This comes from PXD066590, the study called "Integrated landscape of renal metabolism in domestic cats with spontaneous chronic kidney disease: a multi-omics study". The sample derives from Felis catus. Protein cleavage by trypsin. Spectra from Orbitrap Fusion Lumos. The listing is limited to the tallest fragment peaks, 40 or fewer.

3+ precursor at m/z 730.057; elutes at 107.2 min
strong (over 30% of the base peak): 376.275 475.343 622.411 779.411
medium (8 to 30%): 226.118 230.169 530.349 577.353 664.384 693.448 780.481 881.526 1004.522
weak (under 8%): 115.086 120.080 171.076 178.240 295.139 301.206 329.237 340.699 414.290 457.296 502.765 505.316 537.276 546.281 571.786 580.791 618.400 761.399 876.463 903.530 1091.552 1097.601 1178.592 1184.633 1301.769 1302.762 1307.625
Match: [TMT6plex]-ALYSDPQSSETSAFVK[TMT6plex]
Probability correct: 0.99
Next best: none
PTMs: a TMT 6/10/11-plex tag on the N-terminus and a TMT 6/10/11-plex tag on K16
Chemical formula: C92[13C]8H156N20[15N]2O32
Intensity explained: 83%
Residues the ladder does not order: none
Annotation:
120.080 imm. F
226.118 internal PQ
230.169 whole tag
301.206 b1
376.275 y1
414.290 b2
475.343 y2
577.353 b3
622.411 y3
664.384 b4
693.448 y4
761.399 b5-H2O
779.411 b5
780.481 y5
876.463 b6
881.526 y6
1004.522 b7
1091.552 b8
1097.601 y8
1178.592 b9
1184.633 y9
1307.625 b10